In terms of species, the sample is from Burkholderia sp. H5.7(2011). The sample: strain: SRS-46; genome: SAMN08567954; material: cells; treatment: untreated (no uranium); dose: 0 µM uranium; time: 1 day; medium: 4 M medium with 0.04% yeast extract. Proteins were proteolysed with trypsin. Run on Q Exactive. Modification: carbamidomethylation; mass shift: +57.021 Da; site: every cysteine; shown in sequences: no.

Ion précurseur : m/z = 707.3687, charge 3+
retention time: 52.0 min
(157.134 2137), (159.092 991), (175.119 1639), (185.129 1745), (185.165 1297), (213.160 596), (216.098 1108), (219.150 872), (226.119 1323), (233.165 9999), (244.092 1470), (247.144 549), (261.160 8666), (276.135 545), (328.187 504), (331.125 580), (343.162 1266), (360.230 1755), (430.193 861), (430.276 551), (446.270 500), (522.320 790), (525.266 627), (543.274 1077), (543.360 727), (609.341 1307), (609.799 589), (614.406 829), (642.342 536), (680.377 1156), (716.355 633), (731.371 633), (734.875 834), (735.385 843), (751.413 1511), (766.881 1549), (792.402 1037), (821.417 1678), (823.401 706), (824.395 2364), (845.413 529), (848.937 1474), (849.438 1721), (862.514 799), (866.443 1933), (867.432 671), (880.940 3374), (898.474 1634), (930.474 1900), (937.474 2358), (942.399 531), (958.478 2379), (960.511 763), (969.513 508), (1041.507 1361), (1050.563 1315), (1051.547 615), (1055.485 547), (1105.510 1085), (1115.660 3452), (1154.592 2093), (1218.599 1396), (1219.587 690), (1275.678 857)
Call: LFVLDTNVLM(+15.99)HDPSSLFR
Confidence in the match: firm
Elemental formula: C96H150N24O28S; Mass error: +3.3 ppm
Identified fragments:
175.12: y1+
185.17: int(VL-CO)
213.16: int(VL)
216.10: int(TN)
219.15: int(FV-CO)
233.17: a2+
247.14: int(FV)
261.16: b2+
328.19: int(VLD)
331.13: int(DTN)
360.23: b3+
430.19: int(DTNV)
609.34: y5+
609.80: y10++
716.36: y12++
766.88: y13++
821.42: y7+
824.40: y14++
848.94: y15-CH4SO++
849.44: y15-CH4SO++ 13C
880.94: y15++
898.47: y16-CH4SO++
930.47: y16++
958.48: y8+
1041.51: y9-CH4SO+
1105.51: y9+
1154.59: y10-CH4SO+
1218.60: y10+
Likely interfering peptide: ALEAGDISHLPGVTFALGVVR, charge 3, m/z 708.06; its peaks: b2+ 185.13, y4+ 430.28, y5+ 543.36, y8+ 862.51, y11+ 1115.66